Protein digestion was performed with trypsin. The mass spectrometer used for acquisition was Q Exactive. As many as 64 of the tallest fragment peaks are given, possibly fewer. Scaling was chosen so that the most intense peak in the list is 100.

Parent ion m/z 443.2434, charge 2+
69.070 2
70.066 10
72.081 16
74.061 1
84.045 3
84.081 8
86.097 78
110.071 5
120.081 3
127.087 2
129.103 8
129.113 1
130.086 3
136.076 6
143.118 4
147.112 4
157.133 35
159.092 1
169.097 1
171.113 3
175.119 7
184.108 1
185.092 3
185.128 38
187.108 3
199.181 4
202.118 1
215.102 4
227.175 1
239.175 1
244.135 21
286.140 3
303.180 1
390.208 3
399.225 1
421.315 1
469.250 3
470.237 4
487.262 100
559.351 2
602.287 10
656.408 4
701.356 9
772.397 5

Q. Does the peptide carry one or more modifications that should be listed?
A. None to report.

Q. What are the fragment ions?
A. 175.12 is y1; 303.18 is y3; 390.21 is y4; 487.26 is y5; 244.14 is y5++; 602.29 is y6; 701.36 is y7; 772.40 is y8; 185.13 is b2; 399.23 is b4; 469.25 is y5-H2O; 470.24 is y5-NH3; 157.13 is a2; 143.12 is internal-AV-CO; 171.11 is internal-AV; 185.09 is internal-PS; 187.11 is internal-VD-CO; 215.10 is internal-VD; 286.14 is internal-AVD; 70.07 is immonium P; 72.08 is immonium V; 86.10 is immonium L/I; 129.11 is immonium R

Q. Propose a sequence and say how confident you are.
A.
  IAVDPSAGR (confidence 0.99)

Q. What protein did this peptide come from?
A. Xylose isomerase (DPMN_174954, A0A9D4E4B6), residues 35 to 43.

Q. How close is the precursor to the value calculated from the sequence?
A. theoretical_mz=443.2431; error=+0.8 ppm.

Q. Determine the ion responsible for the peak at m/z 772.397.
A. The peak at m/z 772.397 is the ion y8, which here means the last 8 residues (AVDPSAGR), charge 1+.